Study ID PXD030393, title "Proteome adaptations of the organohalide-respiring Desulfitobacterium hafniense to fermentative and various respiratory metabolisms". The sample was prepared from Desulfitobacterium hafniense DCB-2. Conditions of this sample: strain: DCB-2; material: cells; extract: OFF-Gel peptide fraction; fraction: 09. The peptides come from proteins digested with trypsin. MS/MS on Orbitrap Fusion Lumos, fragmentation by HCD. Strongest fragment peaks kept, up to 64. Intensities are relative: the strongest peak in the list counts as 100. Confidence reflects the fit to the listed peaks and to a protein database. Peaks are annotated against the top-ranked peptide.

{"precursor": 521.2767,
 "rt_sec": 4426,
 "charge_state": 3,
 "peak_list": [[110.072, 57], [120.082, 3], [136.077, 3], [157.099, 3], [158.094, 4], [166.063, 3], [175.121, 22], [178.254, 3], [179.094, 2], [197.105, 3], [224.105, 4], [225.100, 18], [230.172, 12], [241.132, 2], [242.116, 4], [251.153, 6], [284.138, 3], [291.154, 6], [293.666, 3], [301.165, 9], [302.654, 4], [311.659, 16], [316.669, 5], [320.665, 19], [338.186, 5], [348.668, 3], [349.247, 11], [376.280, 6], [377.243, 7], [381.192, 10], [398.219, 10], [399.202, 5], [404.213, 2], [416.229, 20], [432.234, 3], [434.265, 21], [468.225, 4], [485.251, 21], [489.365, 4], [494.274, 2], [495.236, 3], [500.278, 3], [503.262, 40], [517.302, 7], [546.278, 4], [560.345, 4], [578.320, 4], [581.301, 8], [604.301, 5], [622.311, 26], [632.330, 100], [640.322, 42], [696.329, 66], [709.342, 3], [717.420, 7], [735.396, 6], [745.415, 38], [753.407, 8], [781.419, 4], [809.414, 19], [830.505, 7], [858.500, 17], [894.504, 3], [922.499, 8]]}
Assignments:
* 175.121 = y1
* 416.229 = y3
* 503.262 = y4
* 640.322 = y5
* 320.665 = y5++
* 753.407 = y6
* 377.243 = b1
* 434.265 = b2
* 581.301 = b3
* 696.329 = b4
* 809.414 = b5
* 922.499 = b6
* 158.094 = y1-NH3
* 398.219 = y3-H2O
* 399.202 = y3-NH3
* 485.251 = y4-H2O
* 622.311 = y5-H2O
* 311.659 = y5-H2O++
* 735.396 = y6-H2O
* 517.302 = b3-CH4SO
* 632.330 = b4-CH4SO
* 745.415 = b5-CH4SO
* 858.500 = b6-CH4SO
* 349.247 = a1
* 781.419 = a5
* 894.504 = a6
* 197.105 = int. HS-CO
* 225.100 = int. HS
* 242.116 = int. P[+15.9949]Q
* 251.153 = int. IH
* 338.186 = int. IHS
* 110.072 = immonium H
* 120.082 = immonium F
* 230.172 = whole tag
Possible peptides: {"[+229.1629]-FGM[+15.9949]DLIHSP[+15.9949]QR": "70%"}
Measured neutral mass: 1560.808 Da